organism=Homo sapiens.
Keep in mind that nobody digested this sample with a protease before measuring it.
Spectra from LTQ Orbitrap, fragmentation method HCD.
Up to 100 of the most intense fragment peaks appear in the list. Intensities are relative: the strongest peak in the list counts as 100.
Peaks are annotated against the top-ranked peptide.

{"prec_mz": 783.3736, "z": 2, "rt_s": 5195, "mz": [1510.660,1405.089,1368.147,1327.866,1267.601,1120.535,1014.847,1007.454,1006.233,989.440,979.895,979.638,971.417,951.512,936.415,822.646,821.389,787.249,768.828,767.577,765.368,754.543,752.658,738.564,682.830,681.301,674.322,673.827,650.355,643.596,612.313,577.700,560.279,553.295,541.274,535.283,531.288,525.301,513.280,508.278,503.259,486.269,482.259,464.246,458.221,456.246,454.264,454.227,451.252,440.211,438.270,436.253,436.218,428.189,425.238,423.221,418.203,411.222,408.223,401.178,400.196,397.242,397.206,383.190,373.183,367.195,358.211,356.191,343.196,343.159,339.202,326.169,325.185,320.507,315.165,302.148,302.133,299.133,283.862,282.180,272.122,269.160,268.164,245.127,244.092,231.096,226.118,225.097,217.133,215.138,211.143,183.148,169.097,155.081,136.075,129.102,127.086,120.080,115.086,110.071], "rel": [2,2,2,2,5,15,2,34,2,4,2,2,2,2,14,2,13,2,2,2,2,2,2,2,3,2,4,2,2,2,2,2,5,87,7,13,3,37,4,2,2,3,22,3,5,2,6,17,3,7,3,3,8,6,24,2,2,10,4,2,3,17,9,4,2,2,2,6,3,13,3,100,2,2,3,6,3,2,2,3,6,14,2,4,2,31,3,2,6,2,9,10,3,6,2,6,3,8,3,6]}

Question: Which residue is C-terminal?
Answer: The residue is leucine or isoleucine (L/I).

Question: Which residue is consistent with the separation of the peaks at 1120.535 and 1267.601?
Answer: Difference 147.066, in line with phenylalanine (F) (residue mass 147.068).

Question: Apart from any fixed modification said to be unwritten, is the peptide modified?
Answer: No, nothing to report.

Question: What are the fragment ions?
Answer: 269.160: y2 | 356.191: y3 | 503.259: y4 | 560.279: y5 | 674.322: y6 | 821.389: y7 | 936.415: y8 | 1007.454: y9 | 1120.535: y10 | 1267.601: y11 | 682.830: y12^2 | 299.133: b4 | 673.827: y12-H2O^2 | 428.189: b5-H2O | 541.274: b6-H2O | 612.313: b7-H2O | 302.148: int GPF | 358.211: int PFL | 110.071: imm H | 120.080: imm F

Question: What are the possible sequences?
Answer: {"GSGPFLADFNGFSHL": "99%"}